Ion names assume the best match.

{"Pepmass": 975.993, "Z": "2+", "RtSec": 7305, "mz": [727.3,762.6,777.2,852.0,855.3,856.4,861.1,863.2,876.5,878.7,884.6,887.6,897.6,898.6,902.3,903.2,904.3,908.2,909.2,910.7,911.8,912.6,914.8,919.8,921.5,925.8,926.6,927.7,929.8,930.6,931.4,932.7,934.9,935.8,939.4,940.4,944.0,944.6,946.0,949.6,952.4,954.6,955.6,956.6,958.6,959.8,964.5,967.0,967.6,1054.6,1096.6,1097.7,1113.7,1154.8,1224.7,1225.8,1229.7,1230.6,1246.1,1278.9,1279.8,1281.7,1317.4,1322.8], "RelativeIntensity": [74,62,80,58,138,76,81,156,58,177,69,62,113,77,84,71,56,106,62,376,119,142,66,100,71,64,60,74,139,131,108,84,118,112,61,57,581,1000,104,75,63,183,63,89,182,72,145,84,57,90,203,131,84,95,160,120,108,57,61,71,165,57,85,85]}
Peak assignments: 855.3 y7, 1224.7 b11, 1281.7 b12, 910.7 b16++, 1096.6 b10 or y9, 967.0 p-H2O++, 856.4 y7 M+1, 1225.8 b11 M+1
ID: ALVDVLEDKLKGEM[Oxidation]M[Oxidation]DL - medium, 65%; else ALVDVIEDKLKGEM[Oxidation]M[Oxidation]DL - very low, 25%
Leucine and isoleucine cannot be told apart here.
Measured neutral mass: 1949.971 Da

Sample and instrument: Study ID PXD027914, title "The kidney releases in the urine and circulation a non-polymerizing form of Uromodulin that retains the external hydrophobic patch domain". Sample species: Homo sapiens. Sample conditions: method: Orbitrap Fusion Lumos, chymotrypsin digest, CID. Protein cleavage by chymotrypsin. Note that fragmentation was by CID. Low-resolution MS/MS; allow 0.5 m/z on fragment masses.